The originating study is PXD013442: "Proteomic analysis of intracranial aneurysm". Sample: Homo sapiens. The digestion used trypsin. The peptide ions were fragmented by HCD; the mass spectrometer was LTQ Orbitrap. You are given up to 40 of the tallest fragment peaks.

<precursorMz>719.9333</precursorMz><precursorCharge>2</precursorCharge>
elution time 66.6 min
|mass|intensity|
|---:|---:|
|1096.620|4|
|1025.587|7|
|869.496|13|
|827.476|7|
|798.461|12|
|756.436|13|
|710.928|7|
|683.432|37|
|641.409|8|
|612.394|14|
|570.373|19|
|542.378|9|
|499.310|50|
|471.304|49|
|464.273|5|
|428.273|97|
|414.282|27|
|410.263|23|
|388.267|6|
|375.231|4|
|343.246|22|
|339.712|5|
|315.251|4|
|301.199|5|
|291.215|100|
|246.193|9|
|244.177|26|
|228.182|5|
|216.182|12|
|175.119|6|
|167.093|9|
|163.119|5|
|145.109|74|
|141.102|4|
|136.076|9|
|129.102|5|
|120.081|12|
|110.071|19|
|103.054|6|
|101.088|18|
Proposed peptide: [+144.1021]-VVAGVAN[+0.9840]ALAHK[+144.1021], 0.99
Elemental formula: C59[13C]6H111N17[15N]2O17 | Theoretical neutral mass: 1437.8547 Da | Precursor error: -1.9 ppm | Explained intensity: 85%
Ions assigned:
* 291.215 = y1
* 428.273 = y2
* 499.310 = y3
* 612.394 = y4
* 683.432 = y5
* 798.461 = y6
* 869.496 = y7
* 1025.587 = y9
* 1096.620 = y10
* 244.177 = b1
* 343.246 = b2
* 414.282 = b3
* 471.304 = b4
* 570.373 = b5
* 641.409 = b6
* 756.436 = b7
* 827.476 = b8
* 410.263 = y2-18
* 216.182 = a1
* 315.251 = a2
* 542.378 = a5
* 710.928 = precursor-18^2+
* 110.071 = immonium H
* 145.109 = intact tag